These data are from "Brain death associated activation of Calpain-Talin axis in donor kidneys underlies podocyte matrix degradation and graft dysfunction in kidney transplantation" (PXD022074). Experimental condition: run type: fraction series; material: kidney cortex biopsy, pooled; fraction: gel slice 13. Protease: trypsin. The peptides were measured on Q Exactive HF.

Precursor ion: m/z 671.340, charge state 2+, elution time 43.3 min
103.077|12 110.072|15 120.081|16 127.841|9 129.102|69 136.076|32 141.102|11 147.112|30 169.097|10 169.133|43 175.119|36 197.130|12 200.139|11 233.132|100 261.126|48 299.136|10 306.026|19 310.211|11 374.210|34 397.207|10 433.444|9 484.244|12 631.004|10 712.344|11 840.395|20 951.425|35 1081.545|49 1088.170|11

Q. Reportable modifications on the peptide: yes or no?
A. Yes. Modification entry: oxidation on M1.

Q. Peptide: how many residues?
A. Residue count: 11.

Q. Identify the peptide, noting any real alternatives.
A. M[+15.9949]LLQQDLSSYK
Reliability: 99%

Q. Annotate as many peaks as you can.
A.
y1-18: 129.102
immonium Y: 136.076
y1: 147.112
a2: 233.132
b2: 261.126
b3-64: 310.211
b3: 374.210
y3: 397.207
y4: 484.244
y6: 712.344
y7: 840.395
y8-17: 951.425
y9: 1081.545

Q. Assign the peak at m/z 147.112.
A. That peak, m/z 147.112, is y1: the last residue (K), charge 1+.